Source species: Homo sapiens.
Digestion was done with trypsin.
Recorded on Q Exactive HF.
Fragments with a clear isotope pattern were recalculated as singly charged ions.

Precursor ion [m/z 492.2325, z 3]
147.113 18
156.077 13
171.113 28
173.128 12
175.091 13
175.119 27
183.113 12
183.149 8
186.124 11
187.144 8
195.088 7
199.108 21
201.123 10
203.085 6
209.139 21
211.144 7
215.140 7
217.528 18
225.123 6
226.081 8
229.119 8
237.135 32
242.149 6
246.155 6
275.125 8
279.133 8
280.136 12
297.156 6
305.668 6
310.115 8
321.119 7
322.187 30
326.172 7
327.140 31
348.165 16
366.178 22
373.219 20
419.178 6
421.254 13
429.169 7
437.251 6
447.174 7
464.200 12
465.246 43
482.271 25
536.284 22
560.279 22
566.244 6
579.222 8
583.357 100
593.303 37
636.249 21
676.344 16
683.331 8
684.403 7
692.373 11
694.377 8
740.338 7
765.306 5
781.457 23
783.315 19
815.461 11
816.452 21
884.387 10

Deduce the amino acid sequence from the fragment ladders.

With m/z 492.2325 and charge 3+, the precursor has a neutral mass of 1473.676 Da.

y ladder, starting at 19.018 for water plus a proton, read from the C-terminus:
y? 327.140: +308.122 = an unassigned stretch
y? 464.200: +137.060 = H
y? 579.222: +115.022 = D
y? 636.249: +57.027 = G
y? 783.315: +147.066 = F
From the last y ion to the intact peptide (MH+): 691.37 = an unassigned stretch

Reading the b ions from the N-terminus, with a proton (1.007) as the start:
b2 237.135: +236.128 = possibly H + V (order not shown)
b3 366.178: +129.043 = E
b4 465.246: +99.068 = V
b5 593.303: +128.057 = Q
b6 692.373: +99.070 = V

That gives {236.128}EVQVFGDH{308.122}; these steps do not settle the rest.

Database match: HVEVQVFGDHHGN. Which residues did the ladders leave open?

HV accounts for the 236.128 gap (calc. 236.127).
HGN accounts for the 308.122 gap (calc. 308.123).
Peptide mass: 1473.675 Da (calculated).

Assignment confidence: 0.99
Peak labels:
327.140: y3 +HGN
464.200: y4 +H
579.222: y5 +D
636.249: y6 +G
783.315: y7 +F
237.135: b2 +HV
366.178: b3 +E
465.246: b4 +V
593.303: b5 +Q
297.156: b5 2+
692.373: b6 +V
310.115: y3-NH3
447.174: y4-NH3
765.306: y7-H2O
348.165: b3-H2O
209.139: a2
437.251: a4